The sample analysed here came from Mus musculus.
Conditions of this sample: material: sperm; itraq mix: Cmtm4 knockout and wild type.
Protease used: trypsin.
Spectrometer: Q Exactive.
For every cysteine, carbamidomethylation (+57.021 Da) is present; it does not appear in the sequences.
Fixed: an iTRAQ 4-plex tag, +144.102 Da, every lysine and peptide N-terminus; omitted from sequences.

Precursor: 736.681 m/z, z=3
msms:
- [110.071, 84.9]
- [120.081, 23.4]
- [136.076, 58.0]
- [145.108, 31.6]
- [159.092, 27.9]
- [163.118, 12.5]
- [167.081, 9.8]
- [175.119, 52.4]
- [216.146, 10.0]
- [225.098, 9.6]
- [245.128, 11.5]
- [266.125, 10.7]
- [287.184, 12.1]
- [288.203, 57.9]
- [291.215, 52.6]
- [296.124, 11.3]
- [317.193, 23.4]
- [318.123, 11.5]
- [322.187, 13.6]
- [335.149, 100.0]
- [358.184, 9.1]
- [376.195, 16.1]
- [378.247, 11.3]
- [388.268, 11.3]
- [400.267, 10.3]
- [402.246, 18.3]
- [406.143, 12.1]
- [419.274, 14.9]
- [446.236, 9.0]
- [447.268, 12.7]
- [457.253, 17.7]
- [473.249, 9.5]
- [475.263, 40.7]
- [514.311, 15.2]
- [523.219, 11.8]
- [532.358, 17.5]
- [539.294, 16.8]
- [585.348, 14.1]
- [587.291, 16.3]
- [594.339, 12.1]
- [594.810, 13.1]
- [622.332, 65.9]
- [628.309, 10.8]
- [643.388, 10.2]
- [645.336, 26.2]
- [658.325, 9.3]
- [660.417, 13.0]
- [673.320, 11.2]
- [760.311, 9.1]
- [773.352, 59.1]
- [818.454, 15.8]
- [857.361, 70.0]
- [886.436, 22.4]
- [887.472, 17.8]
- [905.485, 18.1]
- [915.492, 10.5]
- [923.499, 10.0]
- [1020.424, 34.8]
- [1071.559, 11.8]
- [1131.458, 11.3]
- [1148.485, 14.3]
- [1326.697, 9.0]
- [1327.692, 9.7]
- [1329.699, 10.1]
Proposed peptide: SGSVFLTSHQYPFYDCR - 99%
Modifications: only the fixed ones
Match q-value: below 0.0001
Order not fixed by the main ion series: S1-S3, L6-S8, F13-D15
Peak assignments:
- 110.071: H immonium
- 120.081: F immonium
- 136.076: Y immonium
- 145.108: tag ion
- 175.119: y1
- 225.098: int. SH
- 245.128: int. PF
- 266.125: int. HQ
- 318.123: y2-NH3
- 335.149: y2
- 358.184: b3-H2O
- 376.195: b3
- 447.268: a4
- 457.253: b4-H2O
- 475.263: b4
- 523.219: int. PFYD
- 594.339: a5
- 594.810: b10²⁺
- 622.332: b5
- 760.311: y5
- 818.454: b7-H2O
- 857.361: y6
- 905.485: b8-H2O
- 923.499: b8
- 1020.424: y7
- 1131.458: y8-NH3
- 1148.485: y8